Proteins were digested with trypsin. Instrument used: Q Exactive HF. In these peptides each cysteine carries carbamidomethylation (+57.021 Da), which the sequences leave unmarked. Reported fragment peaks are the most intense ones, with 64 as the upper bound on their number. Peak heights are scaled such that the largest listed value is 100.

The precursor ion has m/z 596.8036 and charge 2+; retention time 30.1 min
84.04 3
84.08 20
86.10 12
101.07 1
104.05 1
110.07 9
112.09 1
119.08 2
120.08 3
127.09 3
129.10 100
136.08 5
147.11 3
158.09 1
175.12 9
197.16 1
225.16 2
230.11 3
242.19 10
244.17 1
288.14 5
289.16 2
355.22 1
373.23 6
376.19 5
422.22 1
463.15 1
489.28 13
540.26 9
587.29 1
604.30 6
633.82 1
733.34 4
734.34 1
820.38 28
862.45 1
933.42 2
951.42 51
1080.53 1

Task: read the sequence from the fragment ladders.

Neutral mass 1191.593 Da (precursor m/z 596.8036, 2+).

y-ion ladder, read starting at the C-terminus, from H2O plus a proton (19.018):
y1 175.12: +156.10 = R
y 289.16: +114.04 = perhaps N, or G + G
y 376.19: +87.03 = S
y 489.28: +113.09 = L/I
y 604.30: +115.02 = D
y 733.34: +129.04 = E
y 820.38: +87.04 = S
y 951.42: +131.04 = M
Beyond the last y ion, up to the whole peptide (MH+): 241.18 = possibly K + L/I (order not shown)

b ladder, read from the N-terminal end, beginning with a proton (1.007):
b2 242.19: +241.18 = possibly K + L/I (order not shown)
b3 373.23: +131.04 = M

Sequence with mass gaps: (241.18 Da)MSEDLS(114.04 Da)R. L stands for leucine or isoleucine, which have the same mass.

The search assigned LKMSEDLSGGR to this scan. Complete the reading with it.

LK weighs 241.179, for the gap of 241.18.
GG weighs 114.043, for the gap of 114.04.
The whole peptide comes to 1191.592 Da, against 1191.593 measured.

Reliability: very strong, 99%
Peaks accounted for: 84.04 Imm-E-H2O, 84.08 Imm-K-NH3, 86.10 Imm-L/I, 104.05 Imm-M, 112.09 Imm-R-NH3, 158.09 y1-NH3, 175.12 y1, 225.16 b2-NH3, 242.19 b2, 289.16 y3, 355.22 b3-H2O, 373.23 b3, 376.19 y4, 463.15 internal MSED, 489.28 y5, 540.26 y10 2+, 604.30 y6, 733.34 y7, 820.38 y8, 933.42 y9-H2O, 951.42 y9